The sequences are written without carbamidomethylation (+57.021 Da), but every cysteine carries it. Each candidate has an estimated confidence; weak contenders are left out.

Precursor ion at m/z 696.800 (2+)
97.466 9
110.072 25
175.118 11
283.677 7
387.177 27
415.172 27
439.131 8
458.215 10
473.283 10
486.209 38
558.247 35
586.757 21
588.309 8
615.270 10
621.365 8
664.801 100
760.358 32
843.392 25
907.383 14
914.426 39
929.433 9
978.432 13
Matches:
- YGGHAM[Oxidation]GDDQVAR: 99%
Modifications: oxidation on M6
Elemental formula: C56H85N19O21S
Theoretical neutral mass: 1391.5888 Da
Matched intensity: 89%
Backbone bonds with an ion: 9 of 12
Stretches of unproven order: G7-D8, Q10-A12
Fragment matches: 110.072 -> immonium H, 175.118 -> y1, 387.177 -> a4, 415.172 -> b4, 458.215 -> a5, 473.283 -> y4, 486.209 -> b5, 558.247 -> y10++, 586.757 -> y11++, 588.309 -> y5, 615.270 -> y12++, 664.801 -> precursor-CH4SO++, 760.358 -> y7, 843.392 -> y8-CH4SO, 914.426 -> y9-CH4SO, 978.432 -> y9

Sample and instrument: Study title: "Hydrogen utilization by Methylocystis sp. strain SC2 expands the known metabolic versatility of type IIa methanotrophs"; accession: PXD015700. Biological source: Methylocystis hydrogenophila. Conditions of this sample: strain: SC2; material: cells. Peptides were produced with trypsin as the protease. MS used: Q Exactive.